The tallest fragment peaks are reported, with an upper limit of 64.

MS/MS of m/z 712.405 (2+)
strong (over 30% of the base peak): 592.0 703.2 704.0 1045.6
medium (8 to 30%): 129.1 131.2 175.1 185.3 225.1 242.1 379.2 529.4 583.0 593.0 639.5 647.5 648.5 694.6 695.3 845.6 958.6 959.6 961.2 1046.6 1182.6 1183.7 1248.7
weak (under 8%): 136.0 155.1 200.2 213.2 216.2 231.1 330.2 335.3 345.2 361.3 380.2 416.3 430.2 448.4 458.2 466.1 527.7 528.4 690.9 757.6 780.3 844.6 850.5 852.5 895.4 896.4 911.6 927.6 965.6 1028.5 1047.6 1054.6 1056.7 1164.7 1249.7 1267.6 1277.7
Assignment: LQHSNSLDLLRK (prob. 99%)
PTMs: none; Elemental formula: C61H106N20O19; Explained intensity: 56%; Cleavages seen: 9 of 11; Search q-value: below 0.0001; Precursor neutral mass: 1422.795 Da
Annotation: y1-H2O (129.1) | b2-NH3 (225.1) | b2 (242.1) | b3-H2O (361.3) | b3 (379.2) | b3 isotope (380.2) | y3 (416.3) | y4 (529.4) | y10-H2O++ (583.0) | y10++ (592.0) | b11++ (639.5) | precursor-H2O++ (703.2) | y6 (757.6) | b7 (780.3) | y7 (844.6) | b8 (895.4) | y8 (958.6) | y8 isotope (959.6) | y9-NH3 (1028.5) | y9 (1045.6) | y9 isotope (1046.6) | y10-H2O (1164.7) | y10 (1182.6) | y10 isotope (1183.7) | b11 (1277.7)

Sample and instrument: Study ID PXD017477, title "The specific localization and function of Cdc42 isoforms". Sample species: Homo sapiens. GFP-Trap pull-down from transfected HEK cell lysates, on-bead trypsin/LysC digestion, C18 StageTip desalting; nanoLC C18 50 cm, 100 min gradient, Orbitrap Fusion with HCD and ion-trap MS/MS; Sequest HT/Proteome Discoverer search results (.msf). Sample details: strain: HEK; material: cell lysate; extract: GFP-Trap immunoprecipitation, on-bead trypsin/LysC digest; time: 2 days after transfection. Digestion enzyme: trypsin. Fragmentation was carried out by HCD, with Orbitrap Fusion as the instrument. Expect fragment mass errors of up to 0.5 m/z.